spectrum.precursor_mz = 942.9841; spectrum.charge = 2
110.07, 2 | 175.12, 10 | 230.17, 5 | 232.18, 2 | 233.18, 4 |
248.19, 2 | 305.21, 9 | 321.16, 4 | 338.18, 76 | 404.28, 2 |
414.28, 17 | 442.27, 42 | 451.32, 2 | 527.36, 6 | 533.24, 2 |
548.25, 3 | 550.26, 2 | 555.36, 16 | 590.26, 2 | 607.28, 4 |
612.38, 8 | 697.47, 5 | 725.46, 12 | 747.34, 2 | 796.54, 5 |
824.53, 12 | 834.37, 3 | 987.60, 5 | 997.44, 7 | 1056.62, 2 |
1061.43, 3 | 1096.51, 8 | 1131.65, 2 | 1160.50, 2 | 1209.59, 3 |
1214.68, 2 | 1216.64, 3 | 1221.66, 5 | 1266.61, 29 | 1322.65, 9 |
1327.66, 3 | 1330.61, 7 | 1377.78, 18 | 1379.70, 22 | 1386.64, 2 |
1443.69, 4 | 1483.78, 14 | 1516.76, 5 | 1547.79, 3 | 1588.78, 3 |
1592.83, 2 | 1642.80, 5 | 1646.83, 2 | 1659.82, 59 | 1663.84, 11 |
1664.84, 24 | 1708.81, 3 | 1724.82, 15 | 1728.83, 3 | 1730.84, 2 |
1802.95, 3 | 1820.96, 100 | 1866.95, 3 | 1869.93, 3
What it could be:
1. [TMTpro]-HIGLVYSGM[Oxidation]GPDYR (confidence 0.99)
Modifications: a TMTpro tag on the N-terminus and oxidation on M9
Monoisotopic mass: 1883.9525 Da
Precursor mass error: +0.6 ppm
Backbone bonds with an ion: 11 of 13
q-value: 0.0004
Protein's organism: Python bivittatus
Order not shown by the fragments: S7-G8, P11-D12
Fragment annotation:
mz,ion
175.12,y1
338.18,y2
550.26,y4
607.28,y5
1061.43,y9
1160.50,y10
1330.61,y12
1443.69,y13
442.27,b1
555.36,b2
612.38,b3
725.46,b4
824.53,b5
987.60,b6
1131.65,b8
1547.79,b12
321.16,y2-NH3
533.24,y4-NH3
590.26,y5-NH3
747.34,y7-CH4SO
834.37,y8-CH4SO
997.44,y9-CH4SO
1096.51,y10-CH4SO
1209.59,y11-CH4SO
1266.61,y12-CH4SO
1379.70,y13-CH4SO
1056.62,b7-H2O
1214.68,b9-CH4SO
1483.78,b12-CH4SO
414.28,a1
527.36,a2
697.47,a4
796.54,a5
110.07,imm(H)
305.21,tag ion

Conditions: The sample derives from Python bivittatus. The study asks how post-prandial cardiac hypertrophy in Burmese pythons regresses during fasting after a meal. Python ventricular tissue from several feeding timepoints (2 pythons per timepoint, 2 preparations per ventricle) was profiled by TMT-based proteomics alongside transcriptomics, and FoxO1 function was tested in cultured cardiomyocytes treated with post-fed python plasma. Sample details: material: heart ventricle tissue; mixed: pooled feeding timepoints (TMT multiplex). Proteins were cut into peptides with trypsin. The data come from Q Exactive HF-X. The peak lists were processed by MaxQuant, which moves fragments of known charge to their 1+ m/z.